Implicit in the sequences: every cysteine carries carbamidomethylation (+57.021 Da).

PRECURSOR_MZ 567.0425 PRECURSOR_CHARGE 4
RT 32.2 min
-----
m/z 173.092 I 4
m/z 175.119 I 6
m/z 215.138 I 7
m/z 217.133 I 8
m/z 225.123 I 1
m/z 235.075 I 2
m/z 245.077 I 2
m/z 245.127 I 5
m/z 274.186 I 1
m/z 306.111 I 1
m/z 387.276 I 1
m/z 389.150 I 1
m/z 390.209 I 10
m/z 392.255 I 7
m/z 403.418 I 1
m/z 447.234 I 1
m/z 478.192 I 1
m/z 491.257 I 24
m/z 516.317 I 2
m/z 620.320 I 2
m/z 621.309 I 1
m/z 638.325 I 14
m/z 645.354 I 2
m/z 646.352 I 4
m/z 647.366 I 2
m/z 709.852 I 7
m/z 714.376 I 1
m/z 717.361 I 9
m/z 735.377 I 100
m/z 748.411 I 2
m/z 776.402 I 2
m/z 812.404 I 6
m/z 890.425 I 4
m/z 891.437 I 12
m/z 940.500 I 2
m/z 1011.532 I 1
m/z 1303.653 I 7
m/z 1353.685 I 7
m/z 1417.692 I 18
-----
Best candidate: TASM[Oxidation]AKPRPISM[Oxidation]NLPFTGASR (0.90)
Formula: C96H161N29O30S2
Monoisotopic mass: 2264.1406 Da
Error: +0.1 ppm
Explained intensity: 73%
Bonds covered: 9 of 20
Source protein: Linoleate diol synthase (SMACR_09193, A0A8S9A3N1)
Taxon: Sordaria macrospora
Measured neutral mass: 2264.141 Da
Stretches of unproven order: T1-A2, S3-A5, K6-M12, G18-S20
Fragment assignments: 173.092 [b2+], 175.119 [y1+], 235.075 [internal SM[Oxidation]], 245.127 [y2-NH3+], 306.111 [internal ASM[Oxidation]], 389.150 [b4-H2O+], 390.209 [y4+], 478.192 [b5+], 491.257 [y5+], 620.320 [y6-H2O+], 638.325 [y6+], 717.361 [y7-H2O+], 735.377 [y7+], 1303.653 [b12+], 1353.685 [b13-CH4SO+], 1417.692 [b13+]

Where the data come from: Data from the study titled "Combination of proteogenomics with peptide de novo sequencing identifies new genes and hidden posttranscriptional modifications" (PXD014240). Sample origin: Sordaria macrospora. Conditions of this sample: strain: R19027 (wild type); genotype: wild type; genome: PRJNA391581; material: mycelium; time: 7 days; medium: BMM liquid medium; method: trypsin digestion, pH 8. The protease used was trypsin.